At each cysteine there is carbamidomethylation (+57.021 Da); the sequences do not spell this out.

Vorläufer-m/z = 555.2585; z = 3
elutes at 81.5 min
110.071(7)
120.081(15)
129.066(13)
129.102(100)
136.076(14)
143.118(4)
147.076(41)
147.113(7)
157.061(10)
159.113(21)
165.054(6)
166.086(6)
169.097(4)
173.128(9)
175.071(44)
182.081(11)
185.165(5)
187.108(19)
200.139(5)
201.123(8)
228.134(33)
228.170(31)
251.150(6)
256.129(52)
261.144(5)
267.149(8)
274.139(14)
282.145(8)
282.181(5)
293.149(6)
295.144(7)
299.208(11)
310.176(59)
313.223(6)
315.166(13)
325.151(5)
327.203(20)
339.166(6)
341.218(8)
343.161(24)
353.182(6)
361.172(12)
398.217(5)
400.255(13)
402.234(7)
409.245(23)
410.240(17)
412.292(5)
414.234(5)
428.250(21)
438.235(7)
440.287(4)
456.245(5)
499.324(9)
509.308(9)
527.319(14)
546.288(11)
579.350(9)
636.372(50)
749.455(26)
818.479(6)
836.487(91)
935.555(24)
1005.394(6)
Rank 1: LHFFDDDDLGSPASK (0.90)
Mods: none; Monoisotopic mass: 1662.7526 Da; Share of listed intensity explained: 16%; Bonds covered: 6 of 14; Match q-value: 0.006; Protein: RP1 like 1 (RP1L1, E1BN32); Position in protein: 1018-1032; Observed mass: 1662.754 Da
Labelled peaks: 147.11 (y(1) +K) | 402.23 (y(4) +PAS) | 546.29 (y(6) +GS) | 251.15 (b(2) +LH) | 398.22 (b(3) +F) | 1005.39 (b(8)) | 129.10 (y(1)-H2O) | 110.07 (immonium H) | 120.08 (immonium F)

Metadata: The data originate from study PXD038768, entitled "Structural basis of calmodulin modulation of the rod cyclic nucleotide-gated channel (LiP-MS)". The sample material stems from Bos taurus. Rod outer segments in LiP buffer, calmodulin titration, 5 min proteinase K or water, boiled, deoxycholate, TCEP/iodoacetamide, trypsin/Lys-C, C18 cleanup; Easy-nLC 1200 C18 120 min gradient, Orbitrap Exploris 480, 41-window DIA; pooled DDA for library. Sample conditions: material: rod outer segment membranes. Enzyme: trypsin. Acquired on Orbitrap Exploris 480 with HCD.